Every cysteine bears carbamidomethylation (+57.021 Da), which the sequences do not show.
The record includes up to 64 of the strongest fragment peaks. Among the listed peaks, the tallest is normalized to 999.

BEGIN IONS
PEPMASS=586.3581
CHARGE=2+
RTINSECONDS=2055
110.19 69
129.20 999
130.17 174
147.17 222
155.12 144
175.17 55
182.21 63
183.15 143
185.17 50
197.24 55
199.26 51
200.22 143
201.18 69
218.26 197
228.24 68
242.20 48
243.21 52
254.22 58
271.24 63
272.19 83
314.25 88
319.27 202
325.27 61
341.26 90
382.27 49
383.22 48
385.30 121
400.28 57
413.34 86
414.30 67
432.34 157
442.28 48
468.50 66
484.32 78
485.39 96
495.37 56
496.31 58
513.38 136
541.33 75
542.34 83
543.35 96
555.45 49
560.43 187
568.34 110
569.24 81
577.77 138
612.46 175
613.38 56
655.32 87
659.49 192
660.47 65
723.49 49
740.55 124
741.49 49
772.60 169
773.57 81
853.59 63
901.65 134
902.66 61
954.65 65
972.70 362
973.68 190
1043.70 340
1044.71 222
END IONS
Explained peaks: 147.17 -> y_1 +K, 218.26 -> y_2 +A, 319.27 -> y_3 +T, 432.34 -> y_4 +L, 560.43 -> y_5 +Q, 659.49 -> y_6 +V, 772.60 -> y_7 +L, 901.65 -> y_8 +E, 972.70 -> y_9 +A, 1043.70 -> y_10 +A, 200.22 -> b_2 +KA, 271.24 -> b_3 +A, 400.28 -> b_4 +E, 513.38 -> b_5 +L, 612.46 -> b_6 +V, 740.55 -> b_7 +Q, 853.59 -> b_8 +L, 129.20 -> y_1-H2O, 542.34 -> y_5-H2O, 543.35 -> y_5-NH3, 182.21 -> b_2-H2O, 183.15 -> b_2-NH3, 254.22 -> b_3-NH3, 382.27 -> b_4-H2O, 495.37 -> b_5-H2O, 496.31 -> b_5-NH3, 723.49 -> b_7-NH3, 243.21 -> a_3, 485.39 -> a_5, 577.77 -> parent-H2O²⁺, 613.38 -> b_6 M+1, 660.47 -> y_6 M+1, 741.49 -> b_7 M+1, 773.57 -> y_7 M+1, 902.66 -> y_8 M+1, 973.68 -> y_9 M+1, 1044.71 -> y_10 M+1
Call: KAAELVQLTAK (very high, 99%)
Mods: none
Theoretical neutral mass: 1170.6972 Da
Bonds covered: 10 of 10
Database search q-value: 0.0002
Protein's organism: Trypanosoma brucei
Order taken from the database: none

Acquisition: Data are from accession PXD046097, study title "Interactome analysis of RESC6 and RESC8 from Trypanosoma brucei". The analysed material came from Trypanosoma brucei. Experimental condition: strain: procyclic form 29-13; material: mitochondrial extract; extract: streptavidin pulldown of biotinylated proteins; genotype: RESC8-TurboID, RESC14 RNAi. Cleaved with trypsin. Recorded with HCD fragmentation (instrument: Orbitrap Fusion Lumos). Fragment masses are of low resolution, good to about 0.5 m/z.